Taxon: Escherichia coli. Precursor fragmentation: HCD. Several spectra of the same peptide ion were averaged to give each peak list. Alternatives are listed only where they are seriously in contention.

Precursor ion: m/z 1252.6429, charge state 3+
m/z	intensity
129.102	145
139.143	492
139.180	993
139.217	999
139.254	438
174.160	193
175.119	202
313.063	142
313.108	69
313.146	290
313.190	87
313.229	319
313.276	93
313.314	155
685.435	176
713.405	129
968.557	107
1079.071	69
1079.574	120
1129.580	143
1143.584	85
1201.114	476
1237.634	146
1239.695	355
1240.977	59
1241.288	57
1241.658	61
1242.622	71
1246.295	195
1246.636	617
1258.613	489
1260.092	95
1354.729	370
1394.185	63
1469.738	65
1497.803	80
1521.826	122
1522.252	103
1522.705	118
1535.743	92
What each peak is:
| m/z | ion |
|---|---|
| 175.119 | y1 |
| 685.435 | y6 |
| 713.405 | b6 |
| 968.557 | y9 |
| 1079.574 | b19++ |
| 1239.695 | y12 |
| 1246.636 | precursor-H2O+++ |
| 1354.729 | y13 |
| 1469.738 | y14 |
| 1497.803 | b14 |
| 1522.252 | y28++ |
Matches: {"WVLASRPHGAPVPEN(deam)FRLEEDDVATPGEGQVLLR": "probable, 90%"}
Mods: deamidation on N15
Elemental formula: C167H259N47O52
Species: Escherichia coli
Residues whose order the peaks leave open: W1-R6, P7-E14, N15-E19, V23-T25, P26-E28, G29-L33